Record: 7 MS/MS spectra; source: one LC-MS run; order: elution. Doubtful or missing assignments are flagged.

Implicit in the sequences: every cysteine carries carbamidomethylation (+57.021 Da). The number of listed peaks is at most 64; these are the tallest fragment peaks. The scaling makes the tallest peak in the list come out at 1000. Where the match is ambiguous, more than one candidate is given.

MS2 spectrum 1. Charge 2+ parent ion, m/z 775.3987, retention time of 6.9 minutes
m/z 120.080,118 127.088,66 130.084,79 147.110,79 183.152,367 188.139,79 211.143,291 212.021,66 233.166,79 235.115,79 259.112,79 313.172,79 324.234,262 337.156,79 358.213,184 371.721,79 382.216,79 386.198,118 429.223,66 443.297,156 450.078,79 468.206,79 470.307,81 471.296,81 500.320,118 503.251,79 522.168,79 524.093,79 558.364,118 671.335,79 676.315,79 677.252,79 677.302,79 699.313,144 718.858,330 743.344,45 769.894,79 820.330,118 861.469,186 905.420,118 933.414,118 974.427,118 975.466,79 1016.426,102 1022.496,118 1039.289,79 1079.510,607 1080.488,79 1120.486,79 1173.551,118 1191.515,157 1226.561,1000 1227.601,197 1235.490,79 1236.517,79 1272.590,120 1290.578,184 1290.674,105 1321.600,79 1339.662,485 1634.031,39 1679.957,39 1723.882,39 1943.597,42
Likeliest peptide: no confident match

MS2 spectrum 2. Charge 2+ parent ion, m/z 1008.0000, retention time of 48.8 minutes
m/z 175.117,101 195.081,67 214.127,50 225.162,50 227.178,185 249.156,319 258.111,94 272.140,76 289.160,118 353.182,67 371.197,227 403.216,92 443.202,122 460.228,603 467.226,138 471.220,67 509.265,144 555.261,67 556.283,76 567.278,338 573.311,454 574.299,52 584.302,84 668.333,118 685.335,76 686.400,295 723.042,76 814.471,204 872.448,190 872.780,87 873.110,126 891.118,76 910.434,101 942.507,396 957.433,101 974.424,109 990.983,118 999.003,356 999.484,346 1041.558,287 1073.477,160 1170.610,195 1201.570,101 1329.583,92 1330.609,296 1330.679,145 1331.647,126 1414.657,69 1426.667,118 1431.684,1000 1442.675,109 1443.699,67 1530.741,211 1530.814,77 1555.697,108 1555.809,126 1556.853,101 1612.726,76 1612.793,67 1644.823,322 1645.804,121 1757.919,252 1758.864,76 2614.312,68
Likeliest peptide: QEINVTCEVQQLLGNNR
Estimated confidence: 99%
Fragment ions: y(1)+ 175.117, y(2)+ 289.160, y(4)+ 460.228, y(5)+ 573.311, y(6)+ 686.400, y(8)+ 942.507, y(10)+ 1170.610, y(11)+ 1330.679, y(12)+ 1431.684, y(13)+ 1530.741, y(14)+ 1644.823, y(15)+ 1757.919, b(2)+ 258.111, b(3)+ 371.197, b(5)+ 584.302, b(8)+ 974.424, b(9)+ 1073.477, b(10)+ 1201.570, b(12)+ 1442.675, b(13)+ 1555.809, b(14)+ 1612.793, y(2)-NH3+ 272.140, y(4)-NH3+ 443.202, y(5)-NH3+ 556.283, y(12)-NH3+ 1414.657, b(3)-H2O+ 353.182, b(4)-H2O+ 467.226, b(5)-NH3+ 567.278, b(6)-NH3+ 668.333, prec-H2O++ 999.003, prec-NH3++ 999.484

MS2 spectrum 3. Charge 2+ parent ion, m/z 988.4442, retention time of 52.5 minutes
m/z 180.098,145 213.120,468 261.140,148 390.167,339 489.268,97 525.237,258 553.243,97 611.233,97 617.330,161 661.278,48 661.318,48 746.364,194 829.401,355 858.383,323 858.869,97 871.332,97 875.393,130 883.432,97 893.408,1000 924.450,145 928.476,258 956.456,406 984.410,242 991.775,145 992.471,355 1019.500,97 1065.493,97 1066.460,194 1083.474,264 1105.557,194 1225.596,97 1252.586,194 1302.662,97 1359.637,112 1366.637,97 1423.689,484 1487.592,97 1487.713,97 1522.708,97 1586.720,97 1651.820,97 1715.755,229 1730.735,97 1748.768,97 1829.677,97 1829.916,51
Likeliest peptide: LMEYGNM(diox)LVM(ox)EQENVK
Estimated confidence: 25%
Other possibilities: LM(diox)EYGNMLVM(ox)EQENVK - 10%
Fragment ions, assuming the first: y(4)+ 489.268, y(5)+ 617.330, y(6)+ 746.364, y(7)+ 893.408, y(8)+ 992.471, y(9)+ 1105.557, b(7)+ 871.332, b(8)+ 984.410, b(9)+ 1083.474, b(12)+ 1487.592, b(14)+ 1730.735, y(7)-CH4SO+ 829.401, y(7)-H2O+ 875.393, y(8)-CH4SO+ 928.476, b(9)-H2O+ 1065.493, b(9)-NH3+ 1066.460

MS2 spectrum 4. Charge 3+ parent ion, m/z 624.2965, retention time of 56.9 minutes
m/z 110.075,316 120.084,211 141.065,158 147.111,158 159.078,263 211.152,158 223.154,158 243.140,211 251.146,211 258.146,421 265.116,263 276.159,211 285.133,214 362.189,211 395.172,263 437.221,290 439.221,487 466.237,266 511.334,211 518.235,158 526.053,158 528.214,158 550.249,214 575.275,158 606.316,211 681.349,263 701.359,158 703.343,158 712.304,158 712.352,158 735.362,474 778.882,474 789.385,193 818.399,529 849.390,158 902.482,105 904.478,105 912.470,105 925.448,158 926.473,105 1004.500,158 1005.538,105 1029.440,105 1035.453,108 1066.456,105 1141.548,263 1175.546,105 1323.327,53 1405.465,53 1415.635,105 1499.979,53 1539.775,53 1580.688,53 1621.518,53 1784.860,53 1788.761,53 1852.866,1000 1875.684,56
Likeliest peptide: QEGSGSIAHWHLEYEK
Estimated confidence: 75%
Other possibilities: QGESGSIAHWHLEYEK - 15%
Fragment ions, assuming the first: y(1)+ 147.111, y(2)+ 276.159, y(3)+ 439.221, y(5)+ 681.349, y(6)+ 818.399, y(7)+ 1004.500, y(8)+ 1141.548, y(12)++ 735.362, y(13)++ 778.882, y(2)-H2O+ 258.146, y(4)-H2O+ 550.249, b(6)-H2O+ 528.214, b(9)-H2O+ 849.390, b(10)-H2O+ 1035.453, b(10)-H2O++ 518.235, b(13)-NH3+ 1415.635

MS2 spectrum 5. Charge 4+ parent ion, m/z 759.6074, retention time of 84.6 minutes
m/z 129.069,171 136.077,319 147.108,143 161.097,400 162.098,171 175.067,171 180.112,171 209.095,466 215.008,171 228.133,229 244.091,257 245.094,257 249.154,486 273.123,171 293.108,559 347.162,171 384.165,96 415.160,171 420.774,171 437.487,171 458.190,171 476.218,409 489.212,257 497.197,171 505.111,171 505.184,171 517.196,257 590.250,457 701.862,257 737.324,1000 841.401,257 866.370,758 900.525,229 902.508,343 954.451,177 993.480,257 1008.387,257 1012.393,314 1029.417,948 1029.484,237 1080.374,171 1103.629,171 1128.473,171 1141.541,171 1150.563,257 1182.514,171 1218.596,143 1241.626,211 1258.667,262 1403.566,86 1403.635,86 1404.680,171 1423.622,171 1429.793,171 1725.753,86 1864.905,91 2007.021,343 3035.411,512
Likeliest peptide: SSSSNDYSRPTKIQELNVYEFNEGDR
Estimated confidence: 90%
Fragment ions: y(3)+ 347.162, y(4)+ 476.218, y(5)+ 590.250, y(6)+ 737.324, y(7)+ 866.370, y(8)+ 1029.417, b(11)+ 1182.514, b(17)++ 954.451, y(2)-NH3+ 273.123, y(8)-NH3+ 1012.393, b(3)-H2O+ 244.091, b(20)-NH3++ 1141.541, prec+ 3035.411, imm. Y 136.077

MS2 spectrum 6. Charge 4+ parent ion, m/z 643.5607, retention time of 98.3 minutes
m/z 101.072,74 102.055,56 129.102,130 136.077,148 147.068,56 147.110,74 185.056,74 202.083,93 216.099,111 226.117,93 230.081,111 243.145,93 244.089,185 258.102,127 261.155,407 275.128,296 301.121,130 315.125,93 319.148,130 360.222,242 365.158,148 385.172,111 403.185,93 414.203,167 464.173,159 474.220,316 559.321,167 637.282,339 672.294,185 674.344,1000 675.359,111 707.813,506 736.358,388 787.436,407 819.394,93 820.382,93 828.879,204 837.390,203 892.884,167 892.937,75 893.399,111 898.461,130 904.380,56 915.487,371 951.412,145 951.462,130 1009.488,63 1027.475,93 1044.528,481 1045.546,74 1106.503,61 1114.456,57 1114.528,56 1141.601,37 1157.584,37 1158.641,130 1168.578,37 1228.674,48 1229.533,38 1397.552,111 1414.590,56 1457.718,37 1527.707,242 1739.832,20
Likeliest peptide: HHQAYVTNYN(deam)NALEQLDQAVNK
Estimated confidence: 75%
Other possibilities: HHQAYVTN(deam)YNNALEQLDQAVNK - 10%; HHQAYVTNYNN(deam)ALEQLDQAVNK - 10%
Fragment ions, assuming the first: y(1)+ 147.110, y(2)+ 261.155, y(3)+ 360.222, y(5)+ 559.321, y(6)+ 674.344, y(7)+ 787.436, y(8)+ 915.487, y(9)+ 1044.528, y(11)+ 1228.674, y(13)+ 1457.718, b(2)+ 275.128, b(3)+ 403.185, b(4)+ 474.220, b(5)+ 637.282, b(5)++ 319.148, b(6)+ 736.358, b(7)+ 837.390, b(8)+ 951.462, b(9)+ 1114.528, b(10)+ 1229.533, b(11)++ 672.294, b(12)+ 1414.590, b(12)++ 707.813, b(13)+ 1527.707, b(14)++ 828.879, b(19)++ 1106.503, y(1)-H2O+ 129.102, y(2)-H2O+ 243.145, y(8)-NH3+ 898.461, b(3)-H2O+ 385.172, b(7)-H2O+ 819.394, b(7)-NH3+ 820.382, TN internal 216.099, imm. Q 101.072, imm. E 102.055, imm. Y 136.077

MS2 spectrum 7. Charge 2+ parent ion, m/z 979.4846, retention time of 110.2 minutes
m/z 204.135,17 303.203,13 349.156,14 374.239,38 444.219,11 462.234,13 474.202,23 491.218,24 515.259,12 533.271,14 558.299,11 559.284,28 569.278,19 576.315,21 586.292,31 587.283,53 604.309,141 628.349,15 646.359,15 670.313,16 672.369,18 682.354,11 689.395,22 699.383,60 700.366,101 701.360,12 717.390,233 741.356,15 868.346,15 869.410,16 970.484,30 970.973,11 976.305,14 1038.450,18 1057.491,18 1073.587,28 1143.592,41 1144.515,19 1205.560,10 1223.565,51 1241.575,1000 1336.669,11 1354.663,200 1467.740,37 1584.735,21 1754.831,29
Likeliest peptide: unassigned

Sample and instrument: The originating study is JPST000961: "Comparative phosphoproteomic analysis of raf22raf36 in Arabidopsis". Organism of origin: Arabidopsis thaliana. The study examines how the Raf-like kinases Raf36 and Raf22, which act downstream of SnRK2 kinases, shape abscisic acid (ABA) signalling in Arabidopsis. Phosphoproteomes of wild-type and raf22raf36-1 double mutant plants were compared to find proteins phosphorylated downstream of these kinases. The enzyme used for digestion was trypsin. The mass spectrometer used for acquisition was TripleTOF 5600.